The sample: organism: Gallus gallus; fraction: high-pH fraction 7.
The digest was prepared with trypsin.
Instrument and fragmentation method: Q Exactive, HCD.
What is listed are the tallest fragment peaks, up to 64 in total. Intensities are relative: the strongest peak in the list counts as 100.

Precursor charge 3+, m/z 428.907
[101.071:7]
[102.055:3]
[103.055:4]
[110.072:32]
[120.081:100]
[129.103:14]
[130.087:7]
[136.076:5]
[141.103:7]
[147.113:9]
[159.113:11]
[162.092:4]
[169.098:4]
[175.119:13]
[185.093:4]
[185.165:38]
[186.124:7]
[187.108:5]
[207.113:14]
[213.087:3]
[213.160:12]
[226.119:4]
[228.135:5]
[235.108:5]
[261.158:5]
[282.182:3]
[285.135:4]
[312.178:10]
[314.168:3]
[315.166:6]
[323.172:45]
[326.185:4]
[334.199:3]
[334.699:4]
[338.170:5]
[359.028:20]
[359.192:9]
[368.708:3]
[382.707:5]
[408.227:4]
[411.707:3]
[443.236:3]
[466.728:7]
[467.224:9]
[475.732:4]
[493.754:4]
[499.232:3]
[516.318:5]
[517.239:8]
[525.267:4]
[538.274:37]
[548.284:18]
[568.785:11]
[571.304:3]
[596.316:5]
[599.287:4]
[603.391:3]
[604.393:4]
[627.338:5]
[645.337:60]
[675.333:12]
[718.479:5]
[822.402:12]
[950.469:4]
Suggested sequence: IK(+57.02)VDNHLFNK (65%); (+57.02)-IKVDNHLFNK (10%)
Precursor neutral mass: 1283.699 Da
Peak annotations (best match): 147.113 y1 +K, 261.158 y2 +N, 408.227 y3 +F, 493.754 y8++, 627.338 b5, 382.707 b6++ +H, 129.103 y1-H2O, 130.087 y1-NH3, 282.182 b2-NH3, 141.103 b2-H2O++, 110.072 H immonium, 120.081 F immonium